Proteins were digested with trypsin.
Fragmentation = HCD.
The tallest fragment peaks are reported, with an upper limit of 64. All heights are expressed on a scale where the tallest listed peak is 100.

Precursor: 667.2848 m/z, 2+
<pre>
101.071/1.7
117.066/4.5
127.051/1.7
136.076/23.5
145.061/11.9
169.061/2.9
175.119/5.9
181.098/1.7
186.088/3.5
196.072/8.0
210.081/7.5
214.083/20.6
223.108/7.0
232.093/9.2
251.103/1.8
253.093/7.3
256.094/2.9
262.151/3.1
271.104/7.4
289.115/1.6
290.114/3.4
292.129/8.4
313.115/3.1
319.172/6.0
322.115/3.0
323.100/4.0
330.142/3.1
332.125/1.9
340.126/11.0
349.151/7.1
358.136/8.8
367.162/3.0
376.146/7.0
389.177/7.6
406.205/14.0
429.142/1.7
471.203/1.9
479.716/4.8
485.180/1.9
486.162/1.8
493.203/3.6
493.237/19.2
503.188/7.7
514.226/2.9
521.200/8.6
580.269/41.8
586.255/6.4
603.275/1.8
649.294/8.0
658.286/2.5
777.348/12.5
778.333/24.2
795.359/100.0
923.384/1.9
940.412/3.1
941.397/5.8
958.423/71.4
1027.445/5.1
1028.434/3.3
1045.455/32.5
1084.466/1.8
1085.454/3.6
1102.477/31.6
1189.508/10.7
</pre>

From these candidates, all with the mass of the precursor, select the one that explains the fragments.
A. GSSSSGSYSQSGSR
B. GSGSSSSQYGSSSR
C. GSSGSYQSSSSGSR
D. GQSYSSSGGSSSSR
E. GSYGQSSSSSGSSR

Answer: C
Series b and y, matched ions: 8 for A, 10 for B, 16 for C, 4 for D and 8 for E.

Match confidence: 99%
What each peak is:
- 101.071: Imm-Q
- 117.066: a2+
- 127.051: b2-H2O+
- 136.076: Imm-Y
- 145.061: b2+
- 175.119: y1+
- 214.083: b3-H2O+
- 223.108: internal-SY-CO
- 232.093: b3+
- 251.103: internal-SY
- 262.151: y2+
- 271.104: b4-H2O+
- 289.115: b4+
- 292.129: internal-YQ
- 319.172: y3+
- 358.136: b5-H2O+
- 376.146: b5+
- 389.177: y4-NH3+
- 406.205: y4+
- 471.203: y9-NH3++
- 479.716: y9++
- 493.237: y5+
- 514.226: y10-H2O++
- 521.200: b6-H2O+
- 580.269: y6+
- 586.255: y12-H2O++
- 649.294: y7-H2O+
- 658.286: precursor-H2O++
- 777.348: y8-H2O+
- 778.333: y8-NH3+
- 795.359: y8+
- 940.412: y9-H2O+
- 941.397: y9-NH3+
- 958.423: y9+
- 1027.445: y10-H2O+
- 1028.434: y10-NH3+
- 1045.455: y10+
- 1084.466: y11-H2O+
- 1085.454: y11-NH3+
- 1102.477: y11+
- 1189.508: y12+